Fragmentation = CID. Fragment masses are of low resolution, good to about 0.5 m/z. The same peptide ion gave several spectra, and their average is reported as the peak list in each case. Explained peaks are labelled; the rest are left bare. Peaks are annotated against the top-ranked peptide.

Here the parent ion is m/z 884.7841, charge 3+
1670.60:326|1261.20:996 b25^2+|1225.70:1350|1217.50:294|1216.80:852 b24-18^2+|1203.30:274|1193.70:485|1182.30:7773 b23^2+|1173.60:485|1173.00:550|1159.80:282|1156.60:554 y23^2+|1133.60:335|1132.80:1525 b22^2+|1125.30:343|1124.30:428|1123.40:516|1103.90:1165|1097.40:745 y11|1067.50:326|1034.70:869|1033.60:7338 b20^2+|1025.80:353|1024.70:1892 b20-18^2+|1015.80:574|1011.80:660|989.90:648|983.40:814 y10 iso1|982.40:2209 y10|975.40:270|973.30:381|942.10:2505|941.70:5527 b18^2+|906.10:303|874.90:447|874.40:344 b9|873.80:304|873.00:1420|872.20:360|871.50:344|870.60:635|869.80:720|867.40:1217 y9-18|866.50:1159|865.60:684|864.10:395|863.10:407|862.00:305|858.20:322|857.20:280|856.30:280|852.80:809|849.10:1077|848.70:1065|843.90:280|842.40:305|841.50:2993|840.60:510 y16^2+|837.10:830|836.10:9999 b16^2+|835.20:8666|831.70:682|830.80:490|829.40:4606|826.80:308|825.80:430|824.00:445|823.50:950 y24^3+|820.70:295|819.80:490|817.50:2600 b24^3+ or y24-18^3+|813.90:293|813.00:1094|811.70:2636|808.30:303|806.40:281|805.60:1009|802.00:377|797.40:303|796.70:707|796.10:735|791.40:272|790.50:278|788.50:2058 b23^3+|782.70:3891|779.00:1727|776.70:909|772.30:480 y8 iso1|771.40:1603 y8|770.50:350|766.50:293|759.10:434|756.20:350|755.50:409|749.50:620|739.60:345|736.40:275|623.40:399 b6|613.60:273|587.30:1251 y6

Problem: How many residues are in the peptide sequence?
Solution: Number of residues: 26.

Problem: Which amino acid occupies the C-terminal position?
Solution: L/I = leucine or isoleucine.

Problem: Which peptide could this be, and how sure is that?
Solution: ALRPGQPGPVHDTTQDPNPSPTVSAL
Match confidence: 0.99

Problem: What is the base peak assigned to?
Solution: mz=836.10; ion=b16^2+; description=the first 16 residues (ALRPGQPGPVHDTTQD), charge 2+

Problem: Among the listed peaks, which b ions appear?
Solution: b6, b9, b16, b18, b20, b22, b23 and b25.

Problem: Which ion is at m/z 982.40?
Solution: m/z 982.40 is identified as y10, representing the last 10 residues (PNPSPTVSAL), charge 1+.

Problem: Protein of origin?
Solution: 11-beta-hydroxysteroid dehydrogenase type 2 (Hsd11b2, P50233), residues 375 to 400.